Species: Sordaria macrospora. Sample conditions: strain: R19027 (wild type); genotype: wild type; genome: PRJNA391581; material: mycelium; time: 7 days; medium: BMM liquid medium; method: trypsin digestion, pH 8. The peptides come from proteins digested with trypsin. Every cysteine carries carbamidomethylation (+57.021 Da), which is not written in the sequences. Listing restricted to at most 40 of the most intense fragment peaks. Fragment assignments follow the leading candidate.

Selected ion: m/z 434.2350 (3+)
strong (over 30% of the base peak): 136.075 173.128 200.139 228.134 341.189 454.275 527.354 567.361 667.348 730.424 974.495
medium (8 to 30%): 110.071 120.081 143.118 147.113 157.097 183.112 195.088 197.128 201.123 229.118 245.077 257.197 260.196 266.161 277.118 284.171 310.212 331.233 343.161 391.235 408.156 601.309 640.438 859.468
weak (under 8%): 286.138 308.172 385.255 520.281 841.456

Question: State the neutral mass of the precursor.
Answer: 1299.683 Da; that is (m/z − 1.00728) times 3.

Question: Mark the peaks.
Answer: 147.113 y1 | 284.171 y2 | 341.189 y3 | 454.275 y4 | 567.361 y5 | 730.424 y6 | 859.468 y7 | 974.495 y8 | 601.309 y11 2+ | 157.097 b2 | 266.161 y2-H2O | 841.456 y7-H2O | 228.134 int. GGL | 286.138 int. GLD | 308.172 int. LGH | 343.161 int. GGLD | 110.071 immonium H | 136.075 immonium Y

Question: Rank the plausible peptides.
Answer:
1. VGGLDEYLLGHK (confidence 0.99)

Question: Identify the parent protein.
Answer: Large ribosomal subunit protein bL28m (SMACR_08141, A0A8S8ZI80), residues 147 to 158.

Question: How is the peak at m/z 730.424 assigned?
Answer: m/z 730.424 corresponds to y6, i.e. the last 6 residues (YLLGHK), charge 1+.

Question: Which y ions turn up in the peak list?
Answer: y1, y2, y3, y4, y5, y6, y7, y8 and y11.

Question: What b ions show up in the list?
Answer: b2.